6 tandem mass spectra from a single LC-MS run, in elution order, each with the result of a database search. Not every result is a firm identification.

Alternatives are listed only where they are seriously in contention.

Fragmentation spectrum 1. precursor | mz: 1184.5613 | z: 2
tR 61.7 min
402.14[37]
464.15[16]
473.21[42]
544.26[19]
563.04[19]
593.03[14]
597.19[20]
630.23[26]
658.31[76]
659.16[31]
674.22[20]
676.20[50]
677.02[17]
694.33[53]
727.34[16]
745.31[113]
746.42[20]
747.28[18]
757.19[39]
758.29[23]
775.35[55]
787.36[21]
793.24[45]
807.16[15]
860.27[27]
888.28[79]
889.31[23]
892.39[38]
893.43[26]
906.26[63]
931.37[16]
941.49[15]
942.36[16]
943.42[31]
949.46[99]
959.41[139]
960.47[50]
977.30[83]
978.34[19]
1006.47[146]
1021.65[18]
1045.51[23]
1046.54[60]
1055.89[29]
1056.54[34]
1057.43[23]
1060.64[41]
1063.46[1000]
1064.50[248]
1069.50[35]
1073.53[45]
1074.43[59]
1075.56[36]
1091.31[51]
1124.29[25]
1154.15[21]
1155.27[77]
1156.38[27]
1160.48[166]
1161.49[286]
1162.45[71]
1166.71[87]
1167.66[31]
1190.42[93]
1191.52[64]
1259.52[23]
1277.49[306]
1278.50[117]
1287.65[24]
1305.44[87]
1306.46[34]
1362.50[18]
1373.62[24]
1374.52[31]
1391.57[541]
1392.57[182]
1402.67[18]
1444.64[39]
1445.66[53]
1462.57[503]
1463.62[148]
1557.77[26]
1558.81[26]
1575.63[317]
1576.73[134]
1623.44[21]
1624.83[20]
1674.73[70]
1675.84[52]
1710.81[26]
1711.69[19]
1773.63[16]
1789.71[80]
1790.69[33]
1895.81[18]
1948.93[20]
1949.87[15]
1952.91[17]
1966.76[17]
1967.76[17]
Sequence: TEGQYDVLANVN(deam)GGGFSGQAGAVR
Posterior probability: 0.98
Fragment ions: y12 (1063.46) | y15 (1391.57) | y16 (1462.57) | y17 (1575.63) | y14 (1277.49) | y13-NH3 (1161.49) | y12 isotope (1064.50) | y15 isotope (1392.57) | y13-H2O (1160.48) | y16 isotope (1463.62) | y11 (1006.47) | b9-H2O (959.41) | y17 isotope (1576.73) | y14 isotope (1278.50) | y8 (745.31) | y10 (949.46) | b11 (1190.42) | b12 (1305.44) | b9 (977.30) | y19 (1789.71) | b8-H2O (888.28) | y7 (658.31) | y18 (1674.73) | b11 isotope (1191.52) | b8 (906.26) | b10-NH3 (1074.43) | b7-H2O (775.35) | y18 isotope (1675.84) | b10 (1091.31) | b6-H2O (676.20) | b9-H2O isotope (960.47) | b7 (793.24) | y5 (473.21) | y16-H2O (1444.64) | y9 (892.39) | y4 (402.14) | b10-NH3 isotope (1075.56) | y22^2 (1069.50) | b12 isotope (1306.46) | y19 isotope (1790.69) | y7 isotope (659.16) | y15-NH3 (1374.52) | y17-H2O isotope (1558.81) | y14-H2O^2 (630.23) | y17-H2O (1557.77) | y9 isotope (893.43) | y15-H2O (1373.62) | y12-H2O (1045.51) | y14-H2O (1259.52) | y8 isotope (746.42) | b9 isotope (978.34) | b13 (1362.50) | b19 (1895.81) | b20 (1966.76) | b20 isotope (1967.76)

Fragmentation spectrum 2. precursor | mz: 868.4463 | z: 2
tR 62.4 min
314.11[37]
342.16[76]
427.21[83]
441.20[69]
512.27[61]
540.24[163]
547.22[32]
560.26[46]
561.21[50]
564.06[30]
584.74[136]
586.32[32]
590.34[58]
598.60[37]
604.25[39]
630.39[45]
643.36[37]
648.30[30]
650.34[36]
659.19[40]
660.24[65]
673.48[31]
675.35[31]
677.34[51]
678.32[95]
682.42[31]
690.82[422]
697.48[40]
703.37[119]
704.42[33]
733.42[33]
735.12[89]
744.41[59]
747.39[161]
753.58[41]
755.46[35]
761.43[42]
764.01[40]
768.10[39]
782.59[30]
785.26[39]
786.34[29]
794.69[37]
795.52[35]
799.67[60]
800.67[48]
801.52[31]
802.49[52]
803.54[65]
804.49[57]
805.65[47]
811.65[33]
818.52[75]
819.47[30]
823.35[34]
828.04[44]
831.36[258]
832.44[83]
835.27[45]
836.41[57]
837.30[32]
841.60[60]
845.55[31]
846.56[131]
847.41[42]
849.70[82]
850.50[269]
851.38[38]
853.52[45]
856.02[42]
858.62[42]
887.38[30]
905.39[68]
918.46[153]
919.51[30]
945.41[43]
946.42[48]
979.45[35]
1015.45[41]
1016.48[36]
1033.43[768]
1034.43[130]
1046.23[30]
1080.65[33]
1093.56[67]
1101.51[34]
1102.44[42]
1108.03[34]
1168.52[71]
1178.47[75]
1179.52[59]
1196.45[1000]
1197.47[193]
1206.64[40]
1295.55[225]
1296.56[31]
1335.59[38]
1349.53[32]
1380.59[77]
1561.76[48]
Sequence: LLDVVYN(deam)SSNNELVR
Posterior probability: 0.99
Fragment ions: y10 (1196.45) | y9 (1033.43) | y7 (831.36) | y11 (1295.55) | y10 isotope (1197.47) | b5 (540.24) | y8 (918.46) | y9 isotope (1034.43) | b6 (703.37) | y7 isotope (832.44) | b3 (342.16) | y10-H2O (1178.47) | b4 (441.20) | b8 (905.39) | a5 (512.27) | y6 (744.41) | b14 (1561.76) | y5 (630.39) | y9-H2O (1015.45) | a3 (314.11) | b6 isotope (704.42) | b12 (1349.53) | a6 (675.35) | y11 isotope (1296.56) | y11^2 (648.30) | b8-H2O (887.38) | y8 isotope (919.51)

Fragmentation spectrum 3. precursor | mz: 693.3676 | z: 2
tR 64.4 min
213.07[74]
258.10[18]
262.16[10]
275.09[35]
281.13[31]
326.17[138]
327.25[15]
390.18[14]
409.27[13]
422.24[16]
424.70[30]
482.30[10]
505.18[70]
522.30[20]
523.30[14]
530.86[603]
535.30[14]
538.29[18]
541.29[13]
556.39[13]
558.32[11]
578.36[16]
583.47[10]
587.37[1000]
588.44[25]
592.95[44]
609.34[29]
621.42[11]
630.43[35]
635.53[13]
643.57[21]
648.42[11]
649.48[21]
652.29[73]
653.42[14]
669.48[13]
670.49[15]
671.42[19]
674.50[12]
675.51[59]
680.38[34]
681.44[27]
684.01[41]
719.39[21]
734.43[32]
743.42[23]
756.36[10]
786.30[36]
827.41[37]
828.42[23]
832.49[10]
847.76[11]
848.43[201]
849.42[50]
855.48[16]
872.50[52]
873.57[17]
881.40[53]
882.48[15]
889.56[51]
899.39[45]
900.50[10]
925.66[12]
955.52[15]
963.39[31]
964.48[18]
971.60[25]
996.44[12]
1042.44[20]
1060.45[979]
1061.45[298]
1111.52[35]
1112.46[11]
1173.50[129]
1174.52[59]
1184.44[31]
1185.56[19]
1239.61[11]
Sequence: VILPDPVFN(deam)DQK
Posterior probability: 0.99
Fragment ions: y10^2 (587.37) | y9 (1060.45) | y9^2 (530.86) | y9 isotope (1061.45) | y7 (848.43) | b3 (326.17) | y10 (1173.50) | b2 (213.07) | y5 (652.29) | y4 (505.18) | y10 isotope (1174.52) | b8 (881.40) | y7 isotope (849.42) | b10 (1111.52) | y2 (275.09) | b7 (734.43) | y8 (963.39) | y7^2 (424.70) | y9-H2O (1042.44) | y8 isotope (964.48) | b8 isotope (882.48) | y5 isotope (653.42) | b10 isotope (1112.46)

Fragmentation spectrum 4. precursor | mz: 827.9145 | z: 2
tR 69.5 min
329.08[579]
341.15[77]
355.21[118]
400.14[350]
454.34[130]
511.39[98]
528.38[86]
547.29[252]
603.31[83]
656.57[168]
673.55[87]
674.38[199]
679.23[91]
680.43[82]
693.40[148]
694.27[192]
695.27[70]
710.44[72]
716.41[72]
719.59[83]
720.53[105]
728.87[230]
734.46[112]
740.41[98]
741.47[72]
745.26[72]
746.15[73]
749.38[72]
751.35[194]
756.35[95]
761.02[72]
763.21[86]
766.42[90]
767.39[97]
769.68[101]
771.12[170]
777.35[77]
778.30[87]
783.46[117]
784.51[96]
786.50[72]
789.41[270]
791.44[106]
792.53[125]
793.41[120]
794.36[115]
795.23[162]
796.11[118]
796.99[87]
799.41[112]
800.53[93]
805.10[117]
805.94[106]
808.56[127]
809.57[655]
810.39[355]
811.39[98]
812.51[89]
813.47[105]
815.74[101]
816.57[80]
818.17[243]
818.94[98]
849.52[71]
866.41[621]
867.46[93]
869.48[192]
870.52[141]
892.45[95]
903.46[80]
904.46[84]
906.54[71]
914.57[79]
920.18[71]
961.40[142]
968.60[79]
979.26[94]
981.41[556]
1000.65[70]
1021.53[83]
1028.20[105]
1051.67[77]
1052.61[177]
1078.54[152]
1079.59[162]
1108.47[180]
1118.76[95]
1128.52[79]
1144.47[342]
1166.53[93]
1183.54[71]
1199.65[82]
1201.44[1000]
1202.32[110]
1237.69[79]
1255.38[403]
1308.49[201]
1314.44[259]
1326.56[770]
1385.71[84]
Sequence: VVAALGYDN(deam)GFFAPGR
Posterior probability: 0.99
Fragment ions: y11 (1201.44) | b13 (1326.56) | y8 (866.41) | y3 (329.08) | y9 (981.41) | y4 (400.14) | y10 (1144.47) | b8 (789.41) | y12 (1314.44) | y5 (547.29) | y14^2 (728.87) | b13-H2O (1308.49) | b7 (674.38) | y7 (751.35) | y6 (694.27) | b11 (1108.47) | y13^2 (693.40) | b10 (961.40) | b5 (454.34) | y11 isotope (1202.32) | b6 (511.39) | y8 isotope (867.46) | y15^2 (778.30) | y13 (1385.71) | b9 (904.46) | b4 (341.15) | y11-H2O (1183.54) | y6 isotope (695.27)

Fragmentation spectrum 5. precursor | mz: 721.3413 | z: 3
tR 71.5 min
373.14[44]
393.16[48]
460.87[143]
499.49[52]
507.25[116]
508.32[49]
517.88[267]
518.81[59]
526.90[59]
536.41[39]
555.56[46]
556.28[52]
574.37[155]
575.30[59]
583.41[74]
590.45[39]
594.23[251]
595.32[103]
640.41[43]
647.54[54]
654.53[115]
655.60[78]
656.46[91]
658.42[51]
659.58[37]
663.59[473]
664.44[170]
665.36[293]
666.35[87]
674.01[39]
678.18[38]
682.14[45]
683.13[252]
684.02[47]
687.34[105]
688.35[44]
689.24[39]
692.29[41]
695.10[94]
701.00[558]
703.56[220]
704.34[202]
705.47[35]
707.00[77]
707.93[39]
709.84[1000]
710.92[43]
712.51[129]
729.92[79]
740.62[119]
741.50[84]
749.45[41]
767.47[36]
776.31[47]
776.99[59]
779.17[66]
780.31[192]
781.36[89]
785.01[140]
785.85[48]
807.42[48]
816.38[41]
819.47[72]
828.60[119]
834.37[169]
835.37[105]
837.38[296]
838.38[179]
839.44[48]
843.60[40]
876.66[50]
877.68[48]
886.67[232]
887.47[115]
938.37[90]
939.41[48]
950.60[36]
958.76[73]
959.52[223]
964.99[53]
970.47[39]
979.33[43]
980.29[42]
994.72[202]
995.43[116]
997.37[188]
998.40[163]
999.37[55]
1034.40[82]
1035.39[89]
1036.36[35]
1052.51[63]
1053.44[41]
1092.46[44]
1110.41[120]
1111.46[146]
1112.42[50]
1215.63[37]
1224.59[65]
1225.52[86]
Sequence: TN(deam)GVSQVFYLNTGDASNFAR
Posterior probability: 0.90
Fragment ions: b12^2 (663.59) | y8 (837.38) | y6 (665.36) | y10-H2O^2 (517.88) | y5 (594.23) | b19^2 (994.72) | y7 (780.31) | b9 (997.37) | y8 isotope (838.38) | b8 (834.37) | y11-H2O^2 (574.37) | b15^2 (785.01) | b10 (1110.41) | b16^2 (828.60) | y4 (507.25) | b7 (687.34) | b8 isotope (835.37) | y5 isotope (595.32) | y9 (938.37) | y7 isotope (781.36) | y10-NH3 (1035.39) | y6 isotope (666.35) | y10-H2O (1034.40) | y11^2 (583.41) | b11 (1224.59) | y10 (1052.51) | y4 isotope (508.32) | y9 isotope (939.41) | y3 (393.16) | b4 (373.14) | b10-H2O (1092.46) | b7 isotope (688.35) | y10 isotope (1053.44) | b8-H2O (816.38) | y10-NH3 isotope (1036.36)

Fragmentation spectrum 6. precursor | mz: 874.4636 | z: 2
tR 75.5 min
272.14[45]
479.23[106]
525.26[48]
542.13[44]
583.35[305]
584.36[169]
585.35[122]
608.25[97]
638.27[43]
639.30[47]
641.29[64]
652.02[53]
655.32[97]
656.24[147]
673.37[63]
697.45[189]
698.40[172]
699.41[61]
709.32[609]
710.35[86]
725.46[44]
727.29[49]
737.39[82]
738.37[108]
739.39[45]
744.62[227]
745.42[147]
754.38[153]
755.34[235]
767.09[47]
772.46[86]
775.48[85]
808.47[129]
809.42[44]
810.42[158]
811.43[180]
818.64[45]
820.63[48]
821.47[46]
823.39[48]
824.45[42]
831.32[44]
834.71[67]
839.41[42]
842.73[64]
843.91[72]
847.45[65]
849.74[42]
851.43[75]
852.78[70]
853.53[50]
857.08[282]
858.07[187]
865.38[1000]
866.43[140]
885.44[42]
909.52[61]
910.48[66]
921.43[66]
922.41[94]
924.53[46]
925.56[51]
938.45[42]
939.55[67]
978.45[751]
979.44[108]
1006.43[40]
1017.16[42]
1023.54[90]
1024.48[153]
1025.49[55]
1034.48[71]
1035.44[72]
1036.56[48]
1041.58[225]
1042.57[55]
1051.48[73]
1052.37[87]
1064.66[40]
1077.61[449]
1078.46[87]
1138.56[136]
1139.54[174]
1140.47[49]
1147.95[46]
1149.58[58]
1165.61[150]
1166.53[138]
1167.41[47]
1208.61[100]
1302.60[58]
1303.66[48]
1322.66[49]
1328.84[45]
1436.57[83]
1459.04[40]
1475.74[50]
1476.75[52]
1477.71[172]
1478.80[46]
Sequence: FIWYN(deam)NVINPTLPR
Posterior probability: 0.65
Alternatives: FIWYNN(deam)VINPTLPR (0.35)
The fragments leave the site open.
Fragment ions, taking the likeliest candidate: precursor-H2O^2 (865.38) | y5 (583.35) | y12^2 (744.62) | y6 (697.45) | a6 (811.43) | y7 (810.42) | b9 (1165.61) | b9 isotope (1166.53) | y10 (1138.56) | y9 (1023.54) | b8 (1051.48) | b8-NH3 (1034.48) | a7 (910.48) | b7-NH3 (921.43) | y8 (909.52) | b12 (1476.75) | y2 (272.14) | b5 (725.46) | b6 (839.41) | b7 (938.45)

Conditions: The digestion used trypsin. The instrument was LTQ Orbitrap Velos, and the fragmentation method was CID. The fragment scans are low resolution (about ±0.5 m/z).